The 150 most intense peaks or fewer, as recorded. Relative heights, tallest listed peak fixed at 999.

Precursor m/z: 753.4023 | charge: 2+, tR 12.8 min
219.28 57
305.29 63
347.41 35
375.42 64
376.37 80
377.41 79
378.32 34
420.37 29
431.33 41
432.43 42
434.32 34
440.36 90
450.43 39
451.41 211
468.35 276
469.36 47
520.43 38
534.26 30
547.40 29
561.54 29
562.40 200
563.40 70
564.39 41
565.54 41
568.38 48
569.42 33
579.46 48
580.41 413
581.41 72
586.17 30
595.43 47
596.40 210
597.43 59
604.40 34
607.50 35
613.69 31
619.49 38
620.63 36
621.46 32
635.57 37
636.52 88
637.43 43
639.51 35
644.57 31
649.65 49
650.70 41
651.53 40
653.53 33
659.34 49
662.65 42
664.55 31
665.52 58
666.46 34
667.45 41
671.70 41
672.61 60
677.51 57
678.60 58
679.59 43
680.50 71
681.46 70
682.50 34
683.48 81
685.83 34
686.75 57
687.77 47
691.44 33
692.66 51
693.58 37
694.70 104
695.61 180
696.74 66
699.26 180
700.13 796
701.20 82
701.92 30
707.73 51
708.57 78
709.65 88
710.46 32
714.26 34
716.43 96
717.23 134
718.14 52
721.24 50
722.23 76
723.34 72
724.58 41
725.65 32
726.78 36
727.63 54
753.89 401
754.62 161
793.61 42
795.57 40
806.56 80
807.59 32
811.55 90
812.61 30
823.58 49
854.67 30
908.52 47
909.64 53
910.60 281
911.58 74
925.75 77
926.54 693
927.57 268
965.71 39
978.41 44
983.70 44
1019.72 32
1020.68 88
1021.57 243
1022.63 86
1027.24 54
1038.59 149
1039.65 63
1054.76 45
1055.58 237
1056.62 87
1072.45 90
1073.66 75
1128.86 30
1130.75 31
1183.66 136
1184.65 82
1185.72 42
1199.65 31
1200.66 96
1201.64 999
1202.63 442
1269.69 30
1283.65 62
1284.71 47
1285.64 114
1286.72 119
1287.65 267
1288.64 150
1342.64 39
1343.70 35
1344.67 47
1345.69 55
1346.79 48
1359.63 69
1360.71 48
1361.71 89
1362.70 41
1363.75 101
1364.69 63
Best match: (itraq8)-YQSQDEK(itraq8)
Match probability: 0.99
Could also be: -
Mods: an iTRAQ 8-plex tag on the N-terminus and an iTRAQ 8-plex tag on K7; Theoretical neutral mass: 1504.7983 Da; Mass error: -5.5 ppm; Explained intensity: 33%; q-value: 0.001; Neutral mass: 1504.790 Da; Order not fixed by the main ion series: none
Peaks accounted for:
y1: 451.41
y2: 580.41
y3: 695.61
y4: 823.58
y5: 910.60
y6: 1038.59
b1: 468.35
b2: 596.40
b3: 683.48
b4: 811.55
b5: 926.54
b6: 1055.58
y1-NH3: 434.32
y2-H2O: 562.40
y6-H2O: 1020.68
y6-NH3: 1021.57
b2-NH3: 579.46
b3-H2O: 665.52
b5-H2O: 908.52
a1: 440.36
a2: 568.38
b1+i: 469.36
y2+i: 581.41
b2+i: 597.43
y3+i: 696.74
b4+i: 812.61
y5+i: 911.58
b5+i: 927.57
y6-NH3+i: 1022.63
y6+i: 1039.65
b6+i: 1056.62

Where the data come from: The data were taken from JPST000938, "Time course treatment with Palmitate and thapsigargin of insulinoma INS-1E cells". Organism(s): Rattus rattus. Digestion enzyme: trypsin. The instrument in this experiment was LTQ Orbitrap Velos; ions were fragmented by CID. Expect fragment mass errors of up to 0.5 m/z.